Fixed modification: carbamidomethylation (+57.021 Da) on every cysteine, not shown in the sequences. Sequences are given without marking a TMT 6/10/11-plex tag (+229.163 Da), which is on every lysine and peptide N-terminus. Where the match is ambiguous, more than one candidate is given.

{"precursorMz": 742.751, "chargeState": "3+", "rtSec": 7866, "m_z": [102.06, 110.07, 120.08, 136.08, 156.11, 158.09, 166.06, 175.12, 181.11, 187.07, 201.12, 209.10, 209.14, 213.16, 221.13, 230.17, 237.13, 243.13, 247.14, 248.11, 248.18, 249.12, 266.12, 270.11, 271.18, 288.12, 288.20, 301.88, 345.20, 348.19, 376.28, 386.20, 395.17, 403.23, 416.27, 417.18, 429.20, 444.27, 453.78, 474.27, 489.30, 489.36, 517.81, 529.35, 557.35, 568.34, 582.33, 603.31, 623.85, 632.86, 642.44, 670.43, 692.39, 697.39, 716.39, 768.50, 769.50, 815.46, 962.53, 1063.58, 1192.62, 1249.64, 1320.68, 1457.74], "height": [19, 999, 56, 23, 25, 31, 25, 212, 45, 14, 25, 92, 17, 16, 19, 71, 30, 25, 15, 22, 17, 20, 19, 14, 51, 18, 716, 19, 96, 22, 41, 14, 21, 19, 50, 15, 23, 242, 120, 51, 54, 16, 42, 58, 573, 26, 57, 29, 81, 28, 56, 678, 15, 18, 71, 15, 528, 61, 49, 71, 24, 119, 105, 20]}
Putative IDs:
1) DVIIVHAGETFVLEADIR (confidence 0.99)
Elemental formula: C98[13C]4H165N24[15N]O30 | Calculated monoisotopic mass: 2225.2259 Da | Intensity explained: 95% | Bond coverage: 17 of 17 | Protein match: Titin (Ttn, A2ASS6) | Organism: Mus musculus | Order not shown by the fragments: none
Identified fragments:
- immonium E, 102.06
- immonium H, 110.07
- immonium F, 120.08
- y1-NH3, 158.09
- y1, 175.12
- int HA-CO, 181.11
- int GE, 187.07
- int HA, 209.10
- int VH-CO, 209.14
- int VI, 213.16
- int TF-CO, 221.13
- intact tag, 230.17
- int VH, 237.13
- int LE, 243.13
- int FV, 247.14
- int TF, 249.12
- int HAG, 266.12
- int GET-H2O, 270.11
- y2-NH3, 271.18
- int GET, 288.12
- y2, 288.20
- b1, 345.20
- int TFV, 348.19
- y3-NH3, 386.20
- int HAGE, 395.17
- y3, 403.23
- a2, 416.27
- int LEAD, 429.20
- b2, 444.27
- b6++, 453.78
- y4, 474.27
- b7++, 489.30
- b8++, 517.81
- a3, 529.35
- b3, 557.35
- b9++, 582.33
- y5, 603.31
- b10-H2O++, 623.85
- b10++, 632.86
- a4, 642.44
- b4, 670.43
- b11-H2O++, 697.39
- y6, 716.39
- b5, 769.50
- y7, 815.46
- y8, 962.53
- y9, 1063.58
- y10, 1192.62
- y11, 1249.64
- y12, 1320.68
- y13, 1457.74

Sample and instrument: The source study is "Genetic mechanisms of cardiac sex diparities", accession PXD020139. The sample comes from Mus musculus. Experimental condition: material: heart; mixed conditions: sexes and strains or genotypes in one TMT set; fraction: 3. Proteolysis was carried out with trypsin. Fragmentation by HCD; spectra measured on Q Exactive HF.